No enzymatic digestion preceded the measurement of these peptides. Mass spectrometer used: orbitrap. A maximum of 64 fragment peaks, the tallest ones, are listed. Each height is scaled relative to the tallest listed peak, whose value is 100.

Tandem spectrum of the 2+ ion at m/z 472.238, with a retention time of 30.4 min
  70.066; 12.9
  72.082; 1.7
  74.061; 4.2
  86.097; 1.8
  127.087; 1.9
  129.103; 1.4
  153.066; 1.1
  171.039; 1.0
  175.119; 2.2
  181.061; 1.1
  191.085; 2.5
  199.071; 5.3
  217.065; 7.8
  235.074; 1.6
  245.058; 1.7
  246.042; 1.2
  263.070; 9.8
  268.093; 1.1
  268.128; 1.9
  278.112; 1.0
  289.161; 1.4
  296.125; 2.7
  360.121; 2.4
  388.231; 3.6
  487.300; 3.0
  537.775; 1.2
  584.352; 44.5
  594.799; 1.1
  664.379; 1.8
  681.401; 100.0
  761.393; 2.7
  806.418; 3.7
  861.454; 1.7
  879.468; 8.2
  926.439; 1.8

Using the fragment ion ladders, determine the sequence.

The neutral mass is 942.461 Da for the 2+ precursor at m/z 472.238.

Series: y; read from: C-terminus; start: water plus a proton (19.018):
y1 175.119: +156.101 = R
y2 289.161: +114.042 = N
y3 388.231: +99.070 = V
y4 487.300: +99.069 = V
y5 584.352: +97.052 = P
y6 681.401: +97.049 = P
What is left from the last y ion to MH+: 262.07 = perhaps D + M(+15.99), or M + M (order unknown)

The b series goes from the N-terminus, and its starting value is a proton (1.007):
b2 263.070: +262.063 = perhaps D + M(+15.99), or M + M (order unknown)
b3 360.121: +97.051 = P

So far the sequence reads [gap 262.063]PPVVNR, with masses in place of the unread parts.

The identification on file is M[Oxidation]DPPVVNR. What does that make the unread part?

- M[Oxidation]D: calculated 262.062, observed 262.063
Its calculated mass is 942.459 Da, and the precursor gives 942.461.

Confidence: 99%
Ions assigned:
y_1+ 175.119
y_2+ 289.161
y_3+ 388.231
y_4+ 487.300
y_5+ 584.352
y_6+ 681.401
b_2+ 263.070
b_3+ 360.121
y_6-NH3+ 664.379
b_2-CH4SO+ 199.071
b_2-H2O+ 245.058
b_3-CH4SO+ 296.125
a_2+ 235.074
imm. P 70.066
imm. V 72.082